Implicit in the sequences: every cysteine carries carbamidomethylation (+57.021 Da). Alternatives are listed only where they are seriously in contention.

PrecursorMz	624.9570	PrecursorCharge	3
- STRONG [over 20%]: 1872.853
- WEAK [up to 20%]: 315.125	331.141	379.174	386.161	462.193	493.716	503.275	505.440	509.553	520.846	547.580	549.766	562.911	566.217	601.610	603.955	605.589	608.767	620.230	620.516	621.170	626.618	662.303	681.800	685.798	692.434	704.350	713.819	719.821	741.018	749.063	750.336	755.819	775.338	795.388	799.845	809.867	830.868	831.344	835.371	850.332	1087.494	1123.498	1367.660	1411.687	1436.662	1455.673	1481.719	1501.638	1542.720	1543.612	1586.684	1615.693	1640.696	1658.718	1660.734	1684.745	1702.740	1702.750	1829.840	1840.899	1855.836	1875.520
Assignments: no ion series assigned
Candidate sequences: unidentified

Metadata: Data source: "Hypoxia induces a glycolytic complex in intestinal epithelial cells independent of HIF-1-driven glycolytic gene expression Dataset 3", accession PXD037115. Sampled organism(s): Homo sapiens. Experimental condition: strain: Caco-2; material: cells. Digestion: trypsin. Source instrument: Q Exactive. Charge deconvolution was applied to those fragments whose charge was readable.